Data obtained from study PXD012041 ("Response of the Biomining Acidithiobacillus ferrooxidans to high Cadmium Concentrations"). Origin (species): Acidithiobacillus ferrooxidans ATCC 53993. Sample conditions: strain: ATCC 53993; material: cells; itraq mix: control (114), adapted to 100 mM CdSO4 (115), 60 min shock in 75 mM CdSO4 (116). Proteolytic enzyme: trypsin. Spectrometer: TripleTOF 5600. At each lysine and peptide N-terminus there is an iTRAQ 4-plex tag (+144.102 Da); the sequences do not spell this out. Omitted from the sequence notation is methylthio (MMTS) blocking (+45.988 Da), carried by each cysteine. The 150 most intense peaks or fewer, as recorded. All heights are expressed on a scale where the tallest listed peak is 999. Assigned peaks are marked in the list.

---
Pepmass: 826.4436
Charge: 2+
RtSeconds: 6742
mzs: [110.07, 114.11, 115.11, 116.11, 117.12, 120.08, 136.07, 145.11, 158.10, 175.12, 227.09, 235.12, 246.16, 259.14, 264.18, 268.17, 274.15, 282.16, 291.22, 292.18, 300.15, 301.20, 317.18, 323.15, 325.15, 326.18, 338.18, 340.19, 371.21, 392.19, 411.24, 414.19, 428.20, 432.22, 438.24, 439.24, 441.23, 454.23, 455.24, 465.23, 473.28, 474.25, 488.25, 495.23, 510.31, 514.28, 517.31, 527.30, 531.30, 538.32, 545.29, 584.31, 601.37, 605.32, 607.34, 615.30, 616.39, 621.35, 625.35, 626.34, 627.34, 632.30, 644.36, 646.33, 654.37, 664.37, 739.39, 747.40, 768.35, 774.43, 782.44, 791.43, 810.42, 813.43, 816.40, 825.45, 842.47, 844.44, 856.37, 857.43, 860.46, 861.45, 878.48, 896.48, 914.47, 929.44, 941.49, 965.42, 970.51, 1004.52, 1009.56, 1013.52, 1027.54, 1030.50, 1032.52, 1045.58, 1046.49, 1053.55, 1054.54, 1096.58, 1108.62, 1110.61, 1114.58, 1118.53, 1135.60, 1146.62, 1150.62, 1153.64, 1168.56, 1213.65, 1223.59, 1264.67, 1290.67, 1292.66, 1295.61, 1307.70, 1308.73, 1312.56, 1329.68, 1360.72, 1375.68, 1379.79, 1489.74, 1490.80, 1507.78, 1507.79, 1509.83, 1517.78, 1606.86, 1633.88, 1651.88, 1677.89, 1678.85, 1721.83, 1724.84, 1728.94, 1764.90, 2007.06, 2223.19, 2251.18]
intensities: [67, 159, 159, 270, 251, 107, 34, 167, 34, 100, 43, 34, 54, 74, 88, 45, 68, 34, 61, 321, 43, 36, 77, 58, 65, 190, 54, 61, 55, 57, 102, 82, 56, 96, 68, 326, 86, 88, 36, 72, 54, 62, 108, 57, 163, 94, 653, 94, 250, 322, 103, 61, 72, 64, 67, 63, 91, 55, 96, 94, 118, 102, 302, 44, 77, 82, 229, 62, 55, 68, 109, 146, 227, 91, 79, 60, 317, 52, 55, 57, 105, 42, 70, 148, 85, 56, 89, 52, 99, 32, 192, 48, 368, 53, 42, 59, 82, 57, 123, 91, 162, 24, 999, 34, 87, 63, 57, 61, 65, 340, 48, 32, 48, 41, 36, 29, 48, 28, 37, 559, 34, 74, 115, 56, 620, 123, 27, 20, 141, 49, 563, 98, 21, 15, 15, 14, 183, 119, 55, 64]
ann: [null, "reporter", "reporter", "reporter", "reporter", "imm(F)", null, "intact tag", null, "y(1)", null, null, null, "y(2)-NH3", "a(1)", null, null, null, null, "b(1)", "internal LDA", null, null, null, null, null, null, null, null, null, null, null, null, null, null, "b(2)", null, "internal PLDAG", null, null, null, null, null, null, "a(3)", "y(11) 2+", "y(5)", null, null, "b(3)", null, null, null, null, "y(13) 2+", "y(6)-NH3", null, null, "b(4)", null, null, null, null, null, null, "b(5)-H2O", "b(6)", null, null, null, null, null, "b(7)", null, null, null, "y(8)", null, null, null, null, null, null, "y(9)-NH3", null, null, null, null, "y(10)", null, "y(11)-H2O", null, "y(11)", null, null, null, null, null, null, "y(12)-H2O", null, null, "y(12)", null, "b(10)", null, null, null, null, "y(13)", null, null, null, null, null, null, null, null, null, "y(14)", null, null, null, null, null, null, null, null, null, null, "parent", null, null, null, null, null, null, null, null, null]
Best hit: FFVSGGAPLDAGITR (99%)
Modifications: only the fixed ones
Theoretical neutral mass: 1650.8851 Da
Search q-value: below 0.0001
Source protein: Long-chain fatty acid--CoA ligase (DN052_07100, A0A2W1K7E8)
Protein positions: 338-352
Order taken from the database: P8-D10, A11-T14